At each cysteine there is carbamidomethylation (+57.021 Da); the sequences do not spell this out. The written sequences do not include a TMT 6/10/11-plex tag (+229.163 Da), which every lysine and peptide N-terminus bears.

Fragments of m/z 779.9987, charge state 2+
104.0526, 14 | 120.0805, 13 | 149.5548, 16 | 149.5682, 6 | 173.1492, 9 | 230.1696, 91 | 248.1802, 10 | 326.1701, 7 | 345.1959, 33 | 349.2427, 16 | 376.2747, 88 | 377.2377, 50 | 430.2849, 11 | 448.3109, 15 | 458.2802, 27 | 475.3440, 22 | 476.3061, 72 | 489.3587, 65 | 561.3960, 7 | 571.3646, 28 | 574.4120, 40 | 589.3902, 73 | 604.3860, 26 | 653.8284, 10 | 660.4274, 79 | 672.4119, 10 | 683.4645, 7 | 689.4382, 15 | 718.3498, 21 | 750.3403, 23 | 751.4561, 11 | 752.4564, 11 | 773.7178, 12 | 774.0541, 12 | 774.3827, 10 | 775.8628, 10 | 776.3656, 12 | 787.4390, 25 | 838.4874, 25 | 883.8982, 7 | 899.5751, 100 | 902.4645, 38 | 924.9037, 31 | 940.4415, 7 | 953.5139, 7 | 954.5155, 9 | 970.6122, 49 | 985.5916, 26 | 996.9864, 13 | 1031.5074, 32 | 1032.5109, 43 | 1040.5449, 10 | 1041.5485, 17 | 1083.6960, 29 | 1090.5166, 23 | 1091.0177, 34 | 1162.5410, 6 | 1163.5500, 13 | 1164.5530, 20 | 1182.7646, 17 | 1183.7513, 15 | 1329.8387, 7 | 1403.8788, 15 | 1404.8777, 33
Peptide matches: {"FVIAPLDVVK": 0.99}
Formula: C70[13C]8H129N13[15N]2O17; Mass error: -4.6 ppm; Share of listed intensity explained: 50%; Backbone bonds with an ion: 8 of 9; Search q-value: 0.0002; Protein match: Mitochondrial thiamine pyrophosphate carrier 1 (CTHT_0053070, G0SDU9)
Peaks accounted for:
ion	m/z
y1	376.2747
y2	475.3440
y3	574.4120
y4	689.4382
y6	899.5751
y7	970.6122
y8	1083.6960
y9	1182.7646
b1	377.2377
b2	476.3061
b3	589.3902
b4	660.4274
b7	985.5916
y4-NH3	672.4119
a1	349.2427
a2	448.3109
a3	561.3960
int PLD	326.1701
imm(F)	120.0805
whole tag	230.1696

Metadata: Material from Thermochaetoides thermophila was analysed. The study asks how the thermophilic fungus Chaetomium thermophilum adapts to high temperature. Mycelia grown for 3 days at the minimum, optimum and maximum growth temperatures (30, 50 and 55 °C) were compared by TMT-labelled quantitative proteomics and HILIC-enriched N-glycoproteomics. Proteins were digested with trypsin. Fragmentation: HCD; instrument: Q Exactive Plus.